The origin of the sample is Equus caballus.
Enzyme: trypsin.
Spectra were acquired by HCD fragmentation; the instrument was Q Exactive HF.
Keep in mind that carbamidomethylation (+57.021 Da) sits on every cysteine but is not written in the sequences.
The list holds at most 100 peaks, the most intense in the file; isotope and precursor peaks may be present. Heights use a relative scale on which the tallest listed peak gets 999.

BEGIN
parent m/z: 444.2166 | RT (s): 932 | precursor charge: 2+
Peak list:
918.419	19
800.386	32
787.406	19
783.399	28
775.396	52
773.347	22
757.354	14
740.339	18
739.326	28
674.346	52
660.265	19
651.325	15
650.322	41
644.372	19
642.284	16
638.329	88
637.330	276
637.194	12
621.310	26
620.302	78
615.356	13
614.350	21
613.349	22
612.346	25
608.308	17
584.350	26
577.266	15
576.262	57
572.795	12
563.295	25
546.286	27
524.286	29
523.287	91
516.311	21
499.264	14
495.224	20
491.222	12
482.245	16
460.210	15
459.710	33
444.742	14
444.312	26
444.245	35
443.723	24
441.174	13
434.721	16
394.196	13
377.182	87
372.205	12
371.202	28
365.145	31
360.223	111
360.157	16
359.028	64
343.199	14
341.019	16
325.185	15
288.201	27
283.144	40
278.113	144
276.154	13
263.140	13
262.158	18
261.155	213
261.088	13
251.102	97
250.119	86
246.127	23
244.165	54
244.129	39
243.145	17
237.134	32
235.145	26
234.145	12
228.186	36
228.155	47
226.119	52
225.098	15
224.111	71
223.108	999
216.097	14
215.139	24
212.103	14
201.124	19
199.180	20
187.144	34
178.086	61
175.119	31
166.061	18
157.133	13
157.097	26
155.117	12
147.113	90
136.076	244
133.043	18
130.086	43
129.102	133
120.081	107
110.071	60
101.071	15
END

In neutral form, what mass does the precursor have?
(m/z − 1.00728) × 2 = 886.419 Da.

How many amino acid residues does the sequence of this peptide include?
7 residues long.

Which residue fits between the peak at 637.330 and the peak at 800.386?
Gap: 163.056 | Match: tyrosine (Y) | Residue mass: 163.063

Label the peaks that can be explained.
ion	m/z
y1-H2O	129.102
y1-NH3	130.086
Y immonium	136.076
y1	147.113
a2	223.108
a2 iso1	224.111
internal YV-CO	235.145
y2-H2O	243.145
y2-NH3	244.129
internal YN-CO	250.119
b2	251.102
y2	261.155
y2 iso1	262.158
internal YV	263.140
internal YN	278.113
y3-NH3	343.199
y3	360.223
b3	365.145
internal NYV	377.182
internal YNY	441.174
internal NYVN	491.222
y4	523.287
y4 iso1	524.286
y5-NH3	620.302
y5-NH3 iso1	621.310
y5	637.330
y5 iso1	638.329
y6	800.386

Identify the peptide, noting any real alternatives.
SYNYVNK
Match probability: 99%

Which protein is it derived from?
NPC intracellular cholesterol transporter 2 (NPC2, F7CIW5), residues 106 to 112.